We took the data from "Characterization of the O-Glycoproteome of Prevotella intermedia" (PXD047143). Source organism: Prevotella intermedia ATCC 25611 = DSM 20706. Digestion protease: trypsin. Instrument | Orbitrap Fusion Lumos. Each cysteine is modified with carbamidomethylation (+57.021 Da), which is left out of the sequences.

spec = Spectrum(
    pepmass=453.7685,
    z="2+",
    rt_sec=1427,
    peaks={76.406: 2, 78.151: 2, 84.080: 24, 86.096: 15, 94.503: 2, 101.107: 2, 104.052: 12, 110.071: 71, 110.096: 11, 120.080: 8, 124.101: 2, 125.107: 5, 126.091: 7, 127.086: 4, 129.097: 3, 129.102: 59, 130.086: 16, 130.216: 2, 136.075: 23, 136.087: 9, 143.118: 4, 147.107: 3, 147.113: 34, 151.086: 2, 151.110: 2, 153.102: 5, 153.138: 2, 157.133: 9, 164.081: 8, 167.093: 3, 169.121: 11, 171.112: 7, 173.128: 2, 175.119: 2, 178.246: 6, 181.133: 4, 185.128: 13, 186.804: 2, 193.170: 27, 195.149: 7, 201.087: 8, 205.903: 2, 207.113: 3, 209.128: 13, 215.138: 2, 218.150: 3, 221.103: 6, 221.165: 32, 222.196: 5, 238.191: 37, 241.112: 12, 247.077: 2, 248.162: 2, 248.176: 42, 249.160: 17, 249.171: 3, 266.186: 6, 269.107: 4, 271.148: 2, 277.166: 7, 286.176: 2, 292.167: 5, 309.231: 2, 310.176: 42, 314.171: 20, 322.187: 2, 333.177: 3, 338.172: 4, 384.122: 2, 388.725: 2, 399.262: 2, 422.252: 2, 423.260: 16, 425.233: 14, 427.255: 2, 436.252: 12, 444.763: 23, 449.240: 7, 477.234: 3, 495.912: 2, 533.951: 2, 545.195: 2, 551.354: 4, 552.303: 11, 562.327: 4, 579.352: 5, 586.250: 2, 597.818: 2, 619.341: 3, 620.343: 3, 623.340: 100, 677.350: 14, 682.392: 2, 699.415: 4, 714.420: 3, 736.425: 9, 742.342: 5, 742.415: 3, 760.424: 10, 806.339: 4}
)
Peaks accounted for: none
Peptide: not identified